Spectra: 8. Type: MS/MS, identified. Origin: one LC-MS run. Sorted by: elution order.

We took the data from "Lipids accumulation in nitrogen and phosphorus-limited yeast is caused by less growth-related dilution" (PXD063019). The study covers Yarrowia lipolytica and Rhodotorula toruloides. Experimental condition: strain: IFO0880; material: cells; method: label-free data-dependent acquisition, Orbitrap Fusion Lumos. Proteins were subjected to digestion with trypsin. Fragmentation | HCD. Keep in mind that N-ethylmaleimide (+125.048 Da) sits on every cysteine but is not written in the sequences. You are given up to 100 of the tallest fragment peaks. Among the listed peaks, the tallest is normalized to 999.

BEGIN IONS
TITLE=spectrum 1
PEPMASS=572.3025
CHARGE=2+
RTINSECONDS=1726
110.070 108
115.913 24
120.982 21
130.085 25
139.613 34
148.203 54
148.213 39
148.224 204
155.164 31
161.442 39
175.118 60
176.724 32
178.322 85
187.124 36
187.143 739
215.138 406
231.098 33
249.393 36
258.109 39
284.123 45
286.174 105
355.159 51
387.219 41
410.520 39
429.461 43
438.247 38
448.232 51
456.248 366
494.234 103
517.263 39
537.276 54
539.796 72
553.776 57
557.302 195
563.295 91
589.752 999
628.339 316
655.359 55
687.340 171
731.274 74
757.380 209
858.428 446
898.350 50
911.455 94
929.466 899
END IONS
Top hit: TLATEATPSPR
Assignment confidence: 0.99
Modifications: none
Cleavages seen: 6 of 10
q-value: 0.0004
Fragment annotation: y1 = 175.118, a2 = 187.143, b2 = 215.138, internal TE = 231.098, b3 = 286.174, b4 = 387.219, y4-H2O = 438.247, y5 = 557.302, prec-H2O 2+ = 563.295, y6 = 628.339, y7 = 757.380, y8 = 858.428, y9-H2O = 911.455, y9 = 929.466

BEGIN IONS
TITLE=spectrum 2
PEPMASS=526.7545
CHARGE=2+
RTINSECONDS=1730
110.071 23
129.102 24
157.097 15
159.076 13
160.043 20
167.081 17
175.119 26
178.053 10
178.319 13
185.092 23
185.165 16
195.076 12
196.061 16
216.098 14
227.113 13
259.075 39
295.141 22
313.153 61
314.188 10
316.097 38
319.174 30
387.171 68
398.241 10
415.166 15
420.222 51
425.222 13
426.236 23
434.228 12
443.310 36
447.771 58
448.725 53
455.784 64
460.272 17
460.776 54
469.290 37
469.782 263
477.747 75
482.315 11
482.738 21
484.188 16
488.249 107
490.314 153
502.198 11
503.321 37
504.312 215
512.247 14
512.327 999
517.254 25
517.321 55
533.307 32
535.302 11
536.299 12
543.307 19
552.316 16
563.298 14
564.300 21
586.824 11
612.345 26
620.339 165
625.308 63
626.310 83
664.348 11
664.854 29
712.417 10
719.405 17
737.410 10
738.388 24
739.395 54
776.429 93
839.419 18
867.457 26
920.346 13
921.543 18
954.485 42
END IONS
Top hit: EM[Oxidation]GVSLTGSR
Assignment confidence: 0.90
Modifications: oxidation on M2
Cleavages seen: 7 of 9
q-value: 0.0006
Fragment annotation: y1 = 175.119, b2-H2O = 259.075, b3-H2O = 316.097, y3 = 319.174, b4-H2O = 415.166, y4 = 420.222, b5-H2O = 502.198, y5 = 533.307, y6 = 620.339, y7 = 719.405, y8 = 776.429

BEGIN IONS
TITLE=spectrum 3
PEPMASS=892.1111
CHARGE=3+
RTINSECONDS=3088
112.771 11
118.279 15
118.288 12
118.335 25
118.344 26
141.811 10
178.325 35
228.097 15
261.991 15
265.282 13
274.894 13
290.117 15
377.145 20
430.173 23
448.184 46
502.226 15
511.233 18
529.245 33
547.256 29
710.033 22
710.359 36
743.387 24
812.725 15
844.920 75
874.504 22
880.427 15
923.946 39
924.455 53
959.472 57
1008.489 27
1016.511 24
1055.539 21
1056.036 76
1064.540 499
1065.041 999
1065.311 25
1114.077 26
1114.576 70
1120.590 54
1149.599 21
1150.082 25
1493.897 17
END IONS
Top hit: ASSMAVPIASAPTTPGDHEERPPLSR
Assignment confidence: 0.90
Modifications: none
Cleavages seen: 8 of 25
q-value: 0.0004
Fragment annotation: b3-H2O = 228.097, internal SMA = 290.117, b4 = 377.145, b5-H2O = 430.173, b5 = 448.184, b6-H2O = 529.245, b6 = 547.256, y15 2+ = 844.920, y16 2+ = 880.427, y17 2+ = 923.946, y17 2+ iso1 = 924.455, y18 2+ = 959.472, y20-H2O 2+ = 1055.539, y20-NH3 2+ = 1056.036, y20 2+ = 1064.540, y20 2+ iso1 = 1065.041, y21 2+ = 1114.077, y9 = 1120.590, y22 2+ = 1149.599

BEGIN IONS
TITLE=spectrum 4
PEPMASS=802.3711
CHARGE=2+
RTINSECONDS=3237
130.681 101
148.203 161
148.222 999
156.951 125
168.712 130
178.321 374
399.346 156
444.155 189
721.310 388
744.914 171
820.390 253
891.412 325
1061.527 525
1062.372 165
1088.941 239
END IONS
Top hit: SCGAVGLAVGGTDESR
Assignment confidence: 0.90
Modifications: only the fixed ones
Cleavages seen: 5 of 15
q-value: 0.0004
Fragment annotation: b4 = 444.155, y7 = 721.310, y8 = 820.390, y9 = 891.412, y11 = 1061.527

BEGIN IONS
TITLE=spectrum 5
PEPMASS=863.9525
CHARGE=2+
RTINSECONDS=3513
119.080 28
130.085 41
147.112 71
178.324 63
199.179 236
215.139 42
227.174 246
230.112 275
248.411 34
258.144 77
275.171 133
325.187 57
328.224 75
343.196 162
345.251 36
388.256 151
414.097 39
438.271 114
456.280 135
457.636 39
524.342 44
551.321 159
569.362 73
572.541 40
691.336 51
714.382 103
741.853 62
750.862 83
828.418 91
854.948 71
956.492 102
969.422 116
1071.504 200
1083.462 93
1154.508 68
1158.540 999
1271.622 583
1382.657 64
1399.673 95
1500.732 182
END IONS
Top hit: ILTQLSDQNYYLQK
Assignment confidence: 0.99
Modifications: none
Cleavages seen: 12 of 13
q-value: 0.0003
Fragment annotation: y1-NH3 = 130.085, y1 = 147.112, a2 = 199.179, internal LT = 215.139, b2 = 227.174, internal TQ = 230.112, y2-NH3 = 258.144, y2 = 275.171, internal LTQ-H2O = 325.187, b3 = 328.224, internal LTQ = 343.196, y3 = 388.256, b4-H2O = 438.271, b4 = 456.280, y4 = 551.321, b5 = 569.362, y11-H2O 2+ = 691.336, y5 = 714.382, y12-H2O 2+ = 741.853, y12 2+ = 750.862, y6 = 828.418, prec-H2O 2+ = 854.948, y7 = 956.492, y8 = 1071.504, y9 = 1158.540, y10 = 1271.622, y11-NH3 = 1382.657, y11 = 1399.673, y12 = 1500.732

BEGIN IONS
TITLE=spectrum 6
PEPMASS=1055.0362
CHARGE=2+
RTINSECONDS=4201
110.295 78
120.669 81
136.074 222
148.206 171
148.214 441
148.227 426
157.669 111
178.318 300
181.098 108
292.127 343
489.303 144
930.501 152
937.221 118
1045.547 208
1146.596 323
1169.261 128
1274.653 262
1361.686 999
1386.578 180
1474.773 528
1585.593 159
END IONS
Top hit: YQETLLSQTDAQLETLQK
Assignment confidence: 0.90
Modifications: none
Cleavages seen: 7 of 17
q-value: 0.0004
Fragment annotation: immonium Y = 136.074, b2 = 292.127, y4 = 489.303, y9 = 1045.547, y10 = 1146.596, y11 = 1274.653, y12 = 1361.686, y13 = 1474.773

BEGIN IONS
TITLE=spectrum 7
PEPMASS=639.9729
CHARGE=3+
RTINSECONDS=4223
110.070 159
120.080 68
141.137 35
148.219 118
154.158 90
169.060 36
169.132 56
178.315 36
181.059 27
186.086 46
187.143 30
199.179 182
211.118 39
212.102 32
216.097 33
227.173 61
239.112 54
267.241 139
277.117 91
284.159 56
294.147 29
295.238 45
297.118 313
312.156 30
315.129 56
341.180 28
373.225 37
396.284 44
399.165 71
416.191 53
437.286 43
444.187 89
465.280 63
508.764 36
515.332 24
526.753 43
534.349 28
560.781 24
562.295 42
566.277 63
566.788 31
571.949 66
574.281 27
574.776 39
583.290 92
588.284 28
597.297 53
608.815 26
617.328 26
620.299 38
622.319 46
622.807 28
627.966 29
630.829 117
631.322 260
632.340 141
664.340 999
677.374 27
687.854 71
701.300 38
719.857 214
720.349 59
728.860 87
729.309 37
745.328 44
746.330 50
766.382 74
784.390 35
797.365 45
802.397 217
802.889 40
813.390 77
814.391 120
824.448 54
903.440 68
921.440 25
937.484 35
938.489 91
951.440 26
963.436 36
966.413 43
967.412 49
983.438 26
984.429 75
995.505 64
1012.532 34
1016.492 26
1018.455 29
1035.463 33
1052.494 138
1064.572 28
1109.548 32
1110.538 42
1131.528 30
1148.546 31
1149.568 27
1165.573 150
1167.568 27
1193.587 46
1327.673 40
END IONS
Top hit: EGQFEPVDLHMVELM[Oxidation]K
Assignment confidence: 0.95
Alternative assignments: EGQFEPVDLHM[Oxidation]VELMK (confidence 0.05)
Modifications: oxidation on M15
Cleavages seen: 8 of 15
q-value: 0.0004
Fragment annotation under the best match: immonium H = 110.070, immonium F = 120.080, b2-H2O = 169.060, y2 = 294.147, b3-H2O = 297.118, internal PVD = 312.156, b3 = 315.129, b4-H2O = 444.187, y8 2+ = 508.764, internal PVDLH = 562.295, y9 2+ = 566.277, y5-H2O = 617.328, y11-CH4SO 2+ = 632.340, y11 2+ = 664.340, y12-H2O 2+ = 719.857, y12-NH3 2+ = 720.349, y12 2+ = 728.860, y6 = 766.382, y13 2+ = 802.397, y7 = 903.440, y11 = 1327.673

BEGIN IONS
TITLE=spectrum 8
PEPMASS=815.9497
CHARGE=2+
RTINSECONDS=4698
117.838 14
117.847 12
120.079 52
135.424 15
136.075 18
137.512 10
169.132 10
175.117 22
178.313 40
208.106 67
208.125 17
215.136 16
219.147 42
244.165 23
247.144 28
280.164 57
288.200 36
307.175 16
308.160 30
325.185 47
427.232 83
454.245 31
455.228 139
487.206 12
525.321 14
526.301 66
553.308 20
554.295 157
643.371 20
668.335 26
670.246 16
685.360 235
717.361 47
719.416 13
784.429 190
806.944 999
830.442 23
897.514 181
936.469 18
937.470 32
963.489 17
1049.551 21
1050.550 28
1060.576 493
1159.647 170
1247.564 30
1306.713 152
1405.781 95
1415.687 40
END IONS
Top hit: QPVFVYIVPNGELR
Assignment confidence: 0.99
Modifications: none
Cleavages seen: 9 of 13
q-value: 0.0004
Fragment annotation: immonium F = 120.079, immonium Y = 136.075, y1 = 175.117, b2-H2O = 208.106, internal VF-CO = 219.147, internal VF = 247.144, y2 = 288.200, b3-H2O = 307.175, b3-NH3 = 308.160, b3 = 325.185, b4-H2O = 454.245, b4-NH3 = 455.228, b5-H2O = 553.308, b5-NH3 = 554.295, y6-NH3 = 668.335, y6 = 685.360, b6-NH3 = 717.361, internal PVFVYI = 719.416, y7 = 784.429, prec-H2O 2+ = 806.944, b7-NH3 = 830.442, y8 = 897.514, y9 = 1060.576, y10 = 1159.647, y11 = 1306.713, y12 = 1405.781